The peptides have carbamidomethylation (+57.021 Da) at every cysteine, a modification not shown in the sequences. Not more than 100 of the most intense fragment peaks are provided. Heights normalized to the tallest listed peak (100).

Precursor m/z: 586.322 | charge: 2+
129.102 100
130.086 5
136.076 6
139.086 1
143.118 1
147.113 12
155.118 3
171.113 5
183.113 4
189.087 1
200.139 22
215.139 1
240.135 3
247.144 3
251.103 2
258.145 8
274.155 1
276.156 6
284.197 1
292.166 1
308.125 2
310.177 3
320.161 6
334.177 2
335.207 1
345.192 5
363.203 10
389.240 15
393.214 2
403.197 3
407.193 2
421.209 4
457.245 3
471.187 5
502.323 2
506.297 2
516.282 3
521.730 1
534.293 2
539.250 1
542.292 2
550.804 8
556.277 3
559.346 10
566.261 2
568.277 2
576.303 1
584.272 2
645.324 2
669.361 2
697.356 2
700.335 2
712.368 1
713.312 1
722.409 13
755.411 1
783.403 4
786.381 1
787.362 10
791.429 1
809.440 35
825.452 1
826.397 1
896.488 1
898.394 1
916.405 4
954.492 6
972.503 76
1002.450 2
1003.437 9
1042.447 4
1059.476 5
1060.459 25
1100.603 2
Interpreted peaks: [(129.102, "y1-18"), (130.086, "y1-17"), (136.076, "Imm-Y"), (143.118, "int GI-28"), (147.113, "y1"), (171.113, "int GI"), (183.113, "b2-17"), (200.139, "b2"), (251.103, "int YS"), (258.145, "y2-18"), (276.156, "y2"), (284.197, "int GIL"), (292.166, "int KY"), (308.125, "int SYG"), (334.177, "int YGI"), (335.207, "a3"), (345.192, "b3-18"), (363.203, "b3"), (389.240, "y3"), (421.209, "int SYGI"), (471.187, "int YSYG"), (502.323, "y4"), (542.292, "y9-17^2"), (550.804, "y9^2"), (559.346, "y5"), (722.409, "y6"), (755.411, "a7"), (783.403, "b7"), (791.429, "y7-18"), (809.440, "y7"), (896.488, "b8"), (954.492, "y8-18"), (972.503, "y8"), (1100.603, "y9")]
Ranking: {"AKYSYGILEK": "high, 99%"}
Modifications: none
Chemical formula: C55H86N12O16
Bonds covered: 9 of 9
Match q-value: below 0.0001
Protein match: Small ribosomal subunit protein uS4 (rpsD, A5FN16)
Position in protein: 58-67
Species: Flavobacterium johnsoniae
Residues the ladder does not order: none

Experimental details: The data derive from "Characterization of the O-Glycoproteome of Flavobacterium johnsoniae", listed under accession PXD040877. The biological source of the sample is Flavobacterium johnsoniae UW101. Experimental condition: strain: UW101; extract: SDS-PAGE gel bands, trypsin digest. Protease used: trypsin. MS/MS acquired on Orbitrap Fusion Lumos.